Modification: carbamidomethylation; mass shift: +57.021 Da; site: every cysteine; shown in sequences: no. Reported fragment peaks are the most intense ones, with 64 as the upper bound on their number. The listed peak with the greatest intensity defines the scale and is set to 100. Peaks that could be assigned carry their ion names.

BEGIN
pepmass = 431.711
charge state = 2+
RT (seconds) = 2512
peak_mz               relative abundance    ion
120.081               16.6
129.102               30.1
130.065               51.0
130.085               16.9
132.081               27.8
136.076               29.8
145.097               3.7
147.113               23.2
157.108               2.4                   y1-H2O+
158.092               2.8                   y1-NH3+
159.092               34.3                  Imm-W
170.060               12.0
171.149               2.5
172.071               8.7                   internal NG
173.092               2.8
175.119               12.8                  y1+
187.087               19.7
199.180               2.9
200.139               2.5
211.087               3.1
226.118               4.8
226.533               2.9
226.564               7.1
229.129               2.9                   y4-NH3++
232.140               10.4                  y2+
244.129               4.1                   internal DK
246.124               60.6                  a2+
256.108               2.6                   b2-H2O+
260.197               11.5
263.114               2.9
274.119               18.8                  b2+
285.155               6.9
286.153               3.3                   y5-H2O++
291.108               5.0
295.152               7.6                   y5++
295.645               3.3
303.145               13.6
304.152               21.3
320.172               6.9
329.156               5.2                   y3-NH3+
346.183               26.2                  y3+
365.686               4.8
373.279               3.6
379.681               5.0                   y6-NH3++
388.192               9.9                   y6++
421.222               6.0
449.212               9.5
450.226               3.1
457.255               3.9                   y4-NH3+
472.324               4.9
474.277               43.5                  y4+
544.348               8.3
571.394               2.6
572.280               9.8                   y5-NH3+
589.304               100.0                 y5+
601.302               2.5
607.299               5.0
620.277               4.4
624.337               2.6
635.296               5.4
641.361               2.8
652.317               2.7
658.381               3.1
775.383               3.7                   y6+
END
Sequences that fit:
  SWDKNGR, very high
Mods: none
Monoisotopic mass: 861.4093 Da
Bond coverage: 6 of 6
Species: Fervidobacterium pennivorans
Measured neutral mass: 861.407 Da

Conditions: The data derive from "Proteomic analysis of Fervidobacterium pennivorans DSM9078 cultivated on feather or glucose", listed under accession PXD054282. The sample is from Fervidobacterium pennivorans DSM 9078. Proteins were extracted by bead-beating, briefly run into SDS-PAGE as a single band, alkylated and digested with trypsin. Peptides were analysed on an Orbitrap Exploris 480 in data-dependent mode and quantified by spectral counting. Experimental condition: strain: DSM 9078; genome: CP003260. The protease used was trypsin. The instrument in this experiment was Orbitrap Exploris 480.